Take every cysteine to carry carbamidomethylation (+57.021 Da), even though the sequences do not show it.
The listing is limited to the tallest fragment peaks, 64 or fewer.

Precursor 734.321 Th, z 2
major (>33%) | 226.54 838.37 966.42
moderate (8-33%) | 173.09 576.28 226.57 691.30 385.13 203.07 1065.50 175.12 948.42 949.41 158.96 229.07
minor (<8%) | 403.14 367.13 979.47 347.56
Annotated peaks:
175.12,y1
576.28,y5
691.30,y6
838.37,y7
966.42,y8
1065.50,y9
403.14,b4
948.42,y8-H2O
949.41,y8-NH3
385.13,b4-H2O
173.09,a2
203.07,internal SD
Ranking:
#1 EASDVQFDETGNR | 0.99
Modified residues: none; Chemical formula: C59H90N18O26; Calculated mass: 1466.6274 Da; Matched intensity: 58%; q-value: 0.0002

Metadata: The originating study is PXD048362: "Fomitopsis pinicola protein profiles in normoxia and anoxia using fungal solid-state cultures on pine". Species: Fomitopsis pinicola. The peptides result from digestion with trypsin. The mass spectrometer was Orbitrap Exploris 480.